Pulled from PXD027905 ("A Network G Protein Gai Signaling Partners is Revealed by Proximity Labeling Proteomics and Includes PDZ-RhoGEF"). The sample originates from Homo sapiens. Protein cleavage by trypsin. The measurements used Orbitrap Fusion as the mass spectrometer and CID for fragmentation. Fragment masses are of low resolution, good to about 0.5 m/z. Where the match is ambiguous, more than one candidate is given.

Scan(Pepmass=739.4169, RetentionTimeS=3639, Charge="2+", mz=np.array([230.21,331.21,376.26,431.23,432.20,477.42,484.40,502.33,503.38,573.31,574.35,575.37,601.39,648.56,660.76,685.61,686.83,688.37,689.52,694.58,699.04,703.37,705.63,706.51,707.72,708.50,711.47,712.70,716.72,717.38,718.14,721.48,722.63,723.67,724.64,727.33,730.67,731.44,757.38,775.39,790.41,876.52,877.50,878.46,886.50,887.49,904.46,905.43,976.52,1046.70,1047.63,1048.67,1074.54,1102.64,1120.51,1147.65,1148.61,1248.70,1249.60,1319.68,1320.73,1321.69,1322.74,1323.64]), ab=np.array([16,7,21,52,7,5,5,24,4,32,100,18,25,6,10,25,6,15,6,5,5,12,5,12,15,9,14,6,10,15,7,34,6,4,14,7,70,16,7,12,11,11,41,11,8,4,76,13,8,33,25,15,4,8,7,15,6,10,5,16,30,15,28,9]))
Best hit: (+229.16)-TGNVSSEPTK(+229.16)
Confidence: confident
Chemical formula: C57[13C]8H110N14[15N]2O22
Precursor mass error: +0.2 ppm
Bonds covered: 8 of 9
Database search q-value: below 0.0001
From protein: HMG box transcription factor BBX (BBX, Q8WY36)
Taxon: Homo sapiens
Measured neutral mass: 1476.819 Da
Labelled peaks: b_1 331.21, y_1 376.26, y_2 477.42, b_3-H2O 484.40, b_3 502.33, b_3 iso1 503.38, a_4 573.31, y_3 574.35, y_3 iso1 575.37, b_4 601.39, b_5 688.37, b_5 iso1 689.52, y_4 703.37, parent-H2O++ 730.67, b_6-H2O 757.38, b_6 775.39, y_5 790.41, a_7 876.52, y_6 877.50, y_6 iso1 878.46, b_7-H2O 886.50, b_7 904.46, b_7 iso1 905.43, y_7 976.52, a_9 1074.54, b_9 1102.64, y_9 1147.65, y_9 iso1 1148.61